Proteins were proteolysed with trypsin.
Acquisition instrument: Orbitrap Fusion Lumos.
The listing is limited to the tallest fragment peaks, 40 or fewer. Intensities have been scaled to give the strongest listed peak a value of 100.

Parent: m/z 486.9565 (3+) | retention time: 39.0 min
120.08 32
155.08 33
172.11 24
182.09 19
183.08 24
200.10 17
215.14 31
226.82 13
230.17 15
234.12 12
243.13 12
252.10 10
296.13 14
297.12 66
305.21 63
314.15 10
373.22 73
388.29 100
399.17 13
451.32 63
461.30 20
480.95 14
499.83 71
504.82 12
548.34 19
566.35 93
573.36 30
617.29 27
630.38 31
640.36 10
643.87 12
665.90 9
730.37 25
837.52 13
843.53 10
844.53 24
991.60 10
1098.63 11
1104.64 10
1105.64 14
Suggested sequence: QANFK(+304.21)DK(+304.21)
Confidence in the match: very high
Other possibilities: none
Chemical formula: C53[13C]14H109N13[15N]4O18 | Theoretical neutral mass: 1457.8488 Da | Mass error: -0.7 ppm | Explained intensity: 54%
Fragment ions:
y2 566.35
y3^2 499.83
b3-NH3 297.12
y1 451.32
tag ion 305.21
imm(F) 120.08
y5^2 630.38
y4^2 573.36
a2 172.11
b2-NH3 183.08
y2-H2O 548.34
b2-H2O 182.09
b2 200.10
precursor-H2O^3 480.95
b3-H2O 296.13
b3 314.15
y6^2 665.90